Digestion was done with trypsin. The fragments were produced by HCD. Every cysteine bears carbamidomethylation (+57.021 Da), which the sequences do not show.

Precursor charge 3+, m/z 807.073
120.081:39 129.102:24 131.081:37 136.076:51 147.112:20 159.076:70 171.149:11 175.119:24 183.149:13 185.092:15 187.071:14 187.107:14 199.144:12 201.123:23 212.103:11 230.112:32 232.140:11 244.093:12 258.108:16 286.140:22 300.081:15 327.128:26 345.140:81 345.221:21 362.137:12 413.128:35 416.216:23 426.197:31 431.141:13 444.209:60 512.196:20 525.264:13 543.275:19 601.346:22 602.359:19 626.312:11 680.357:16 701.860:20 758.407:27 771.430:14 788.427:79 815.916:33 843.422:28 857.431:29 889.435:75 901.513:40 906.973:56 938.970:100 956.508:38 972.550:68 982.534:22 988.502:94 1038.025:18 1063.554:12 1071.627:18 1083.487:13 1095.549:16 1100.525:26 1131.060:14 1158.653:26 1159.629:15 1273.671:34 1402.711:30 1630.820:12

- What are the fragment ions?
  a2 131.081
b2 159.076
int(VV-CO) 171.149
y1 175.119
int(AD) 187.071
int(SV) 187.107
int(VV) 199.144
b3-H2O 212.103
b3 230.112
int(AAD) 258.108
int(ADV) 286.140
b4-H2O 327.128
b4 345.140
y3 345.221
int(VM[+15.9949]D) 362.137
a5 416.216
b5-H2O 426.197
b5 444.209
b6-H2O 525.264
b6 543.275
y5 602.359
y13^2 701.860
y14^2 758.407
y7 788.427
y15^2 815.916
y16-CH4SO^2 857.431
y16^2 889.435
y8 901.513
y17-CH4SO^2 906.973
y17^2 938.970
y18-CH4SO^2 956.508
y9 972.550
y18^2 988.502
y19^2 1038.025
y20-CH4SO^2 1063.554
y10 1071.627
y20^2 1095.549
y21^2 1131.060
y11 1158.653
y12 1273.671
y13 1402.711
y15 1630.820

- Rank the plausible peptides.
  SAADVVVM[+15.9949]DLEDSVAIGEKEVAR
Estimated probability: 99%

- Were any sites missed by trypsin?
  Uncut after K19; total 1.

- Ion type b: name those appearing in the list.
  b2, b3, b4, b5 and b6.

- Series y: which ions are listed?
  y1, y3, y5, y7, y8, y9, y10, y11, y12, y13, y14, y15, y16, y17, y18, y19, y20 and y21.